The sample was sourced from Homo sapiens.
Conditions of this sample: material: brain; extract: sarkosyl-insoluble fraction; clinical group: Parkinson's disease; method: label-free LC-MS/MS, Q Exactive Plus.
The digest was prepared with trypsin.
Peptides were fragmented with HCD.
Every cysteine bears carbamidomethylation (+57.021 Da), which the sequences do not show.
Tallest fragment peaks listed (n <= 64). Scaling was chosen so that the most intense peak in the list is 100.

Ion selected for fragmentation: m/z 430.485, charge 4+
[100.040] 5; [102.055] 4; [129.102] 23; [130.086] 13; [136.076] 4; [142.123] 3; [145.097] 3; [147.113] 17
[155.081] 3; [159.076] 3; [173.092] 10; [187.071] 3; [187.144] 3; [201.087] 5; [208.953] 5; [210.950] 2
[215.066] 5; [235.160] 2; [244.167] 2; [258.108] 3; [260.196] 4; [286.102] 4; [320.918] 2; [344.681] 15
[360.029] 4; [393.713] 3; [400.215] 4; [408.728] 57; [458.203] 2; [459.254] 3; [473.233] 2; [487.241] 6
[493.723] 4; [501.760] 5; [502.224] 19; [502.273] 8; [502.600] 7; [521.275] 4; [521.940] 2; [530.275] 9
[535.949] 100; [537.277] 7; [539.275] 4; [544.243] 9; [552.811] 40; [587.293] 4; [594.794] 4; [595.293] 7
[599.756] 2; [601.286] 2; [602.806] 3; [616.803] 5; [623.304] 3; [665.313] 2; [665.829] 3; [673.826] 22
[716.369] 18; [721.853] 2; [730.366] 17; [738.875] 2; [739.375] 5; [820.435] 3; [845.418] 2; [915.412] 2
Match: ITERDKRPEGYNLK
Match confidence: 0.99
Modifications: none
Calculated monoisotopic mass: 1717.9111 Da
Matched intensity: 46%
Backbone bonds with an ion: 5 of 13
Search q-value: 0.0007
Protein: Serine/threonine-protein phosphatase 2A 55 kDa regulatory subunit B gamma isoform (PPP2R2C, Q9Y2T4)
Residues: 120-133
Assigned peaks:
[100.040] 5 unknown; [102.055] 4 imm E; [129.102] 23 y1-H2O; [130.086] 13 y1-NH3; [136.076] 4 imm Y; [142.123] 3 unknown; [145.097] 3 unknown; [147.113] 17 y1
[155.081] 3 unknown; [159.076] 3 unknown; [173.092] 10 unknown; [187.071] 3 unknown; [187.144] 3 a2; [201.087] 5 unknown; [208.953] 5 unknown; [210.950] 2 unknown
[215.066] 5 unknown; [235.160] 2 unknown; [244.167] 2 unknown; [258.108] 3 unknown; [260.196] 4 y2; [286.102] 4 unknown; [320.918] 2 unknown; [344.681] 15 unknown
[360.029] 4 unknown; [393.713] 3 unknown; [400.215] 4 unknown; [408.728] 57 unknown; [458.203] 2 unknown; [459.254] 3 y11^3; [473.233] 2 unknown; [487.241] 6 b12^3
[493.723] 4 unknown; [501.760] 5 unknown; [502.224] 19 internal TERD; [502.273] 8 unknown; [502.600] 7 unknown; [521.275] 4 unknown; [521.940] 2 unknown; [530.275] 9 unknown
[535.949] 100 y13^3; [537.277] 7 unknown; [539.275] 4 unknown; [544.243] 9 unknown; [552.811] 40 y9^2; [587.293] 4 unknown; [594.794] 4 unknown; [595.293] 7 unknown
[599.756] 2 unknown; [601.286] 2 unknown; [602.806] 3 unknown; [616.803] 5 unknown; [623.304] 3 unknown; [665.313] 2 unknown; [665.829] 3 unknown; [673.826] 22 unknown
[716.369] 18 unknown; [721.853] 2 b12-NH3^2; [730.366] 17 b12^2; [738.875] 2 unknown; [739.375] 5 unknown; [820.435] 3 unknown; [845.418] 2 unknown; [915.412] 2 unknown